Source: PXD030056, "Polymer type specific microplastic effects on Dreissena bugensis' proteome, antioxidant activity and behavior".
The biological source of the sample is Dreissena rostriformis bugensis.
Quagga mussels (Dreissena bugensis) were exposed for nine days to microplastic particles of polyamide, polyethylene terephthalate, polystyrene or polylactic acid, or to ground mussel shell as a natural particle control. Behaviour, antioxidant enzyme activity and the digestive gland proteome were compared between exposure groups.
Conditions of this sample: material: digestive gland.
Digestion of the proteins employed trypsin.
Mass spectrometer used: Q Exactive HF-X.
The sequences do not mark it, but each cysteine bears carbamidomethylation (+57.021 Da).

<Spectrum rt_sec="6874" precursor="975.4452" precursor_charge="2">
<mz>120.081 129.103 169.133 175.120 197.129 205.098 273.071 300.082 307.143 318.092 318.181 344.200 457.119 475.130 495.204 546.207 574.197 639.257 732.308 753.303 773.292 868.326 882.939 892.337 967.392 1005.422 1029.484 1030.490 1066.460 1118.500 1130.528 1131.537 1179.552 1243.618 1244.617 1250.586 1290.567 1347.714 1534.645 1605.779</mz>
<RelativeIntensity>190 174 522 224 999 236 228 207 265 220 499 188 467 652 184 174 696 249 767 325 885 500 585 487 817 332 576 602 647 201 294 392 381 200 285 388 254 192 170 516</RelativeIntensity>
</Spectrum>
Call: GFLVNEGDILCPECGRN
P(correct): 0.90
Next best: nothing close
Elemental formula: C81H128N24O28S2; Theoretical neutral mass: 1948.8771 Da; Precursor mass error: -0.7 ppm; Matched intensity: 18%; Bonds covered: 7 of 16; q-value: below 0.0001; From protein: Uncharacterized protein (DPMN_053199, A0A9D4HQ08); Protein positions: 516-532; Observed mass: 1948.876 Da; Order not shown by the fragments: G1-F2, V4-E6, G7-D8, P12-N17
Explained peaks: {"y6": 732.31, "y7": 892.34, "y8": 1005.42, "y9": 1118.50, "y11": 1290.57, "b2": 205.10, "b3": 318.18, "imm. F": 120.08}